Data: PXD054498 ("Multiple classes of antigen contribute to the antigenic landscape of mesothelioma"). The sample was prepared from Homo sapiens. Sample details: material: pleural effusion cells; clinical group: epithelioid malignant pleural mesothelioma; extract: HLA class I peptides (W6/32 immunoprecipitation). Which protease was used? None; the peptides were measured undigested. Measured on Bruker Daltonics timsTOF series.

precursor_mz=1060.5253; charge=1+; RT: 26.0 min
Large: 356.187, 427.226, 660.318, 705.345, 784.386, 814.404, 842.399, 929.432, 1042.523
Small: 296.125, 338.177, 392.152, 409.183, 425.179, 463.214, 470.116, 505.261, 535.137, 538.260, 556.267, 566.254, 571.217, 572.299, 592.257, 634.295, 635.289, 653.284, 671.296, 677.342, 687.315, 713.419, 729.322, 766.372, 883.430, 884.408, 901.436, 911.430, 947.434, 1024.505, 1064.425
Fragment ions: 338.177 is y3-18, 356.187 is y3, 425.179 is internal-EAHS, 427.226 is y4, 505.261 is b4, 538.260 is y5-18, 556.267 is y5, 634.295 is b5, 653.284 is y6-18, 671.296 is y6, 677.342 is a6, 687.315 is b6-18, 705.345 is b6, 766.372 is y7-18, 784.386 is y7, 814.404 is a7, 842.399 is b7, 901.436 is a8, 911.430 is b8-18, 929.432 is b8, 947.434 is y8, 1042.523 is p-18
Sequences that fit:
* LYLDEAHSI (confidence 0.50)
* LYIDEAHSI (confidence 0.50)
The sequence fits with Ile and with Leu.